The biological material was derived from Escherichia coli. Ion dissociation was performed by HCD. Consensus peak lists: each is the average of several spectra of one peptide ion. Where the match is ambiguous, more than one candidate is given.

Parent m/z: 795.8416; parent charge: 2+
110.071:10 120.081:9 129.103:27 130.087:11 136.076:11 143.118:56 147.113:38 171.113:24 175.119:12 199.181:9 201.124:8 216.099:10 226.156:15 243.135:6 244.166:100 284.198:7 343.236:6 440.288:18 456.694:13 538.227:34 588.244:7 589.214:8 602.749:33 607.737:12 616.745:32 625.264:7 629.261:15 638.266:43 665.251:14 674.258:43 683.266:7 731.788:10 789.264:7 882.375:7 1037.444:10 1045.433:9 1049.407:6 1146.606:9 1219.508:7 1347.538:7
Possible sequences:
1. GLIEEMASAYEDPK and a potassium ion in place of a proton (+37.956 Da), position not fixed by the fragments	highly likely
Taxon: Escherichia coli
Fragment annotation:
mz,ion
147.113,y1
244.166,y2
171.113,b2
284.198,b3
129.103,y1-H2O
130.087,y1-NH3
226.156,y2-H2O
143.118,a2
136.076,immonium Y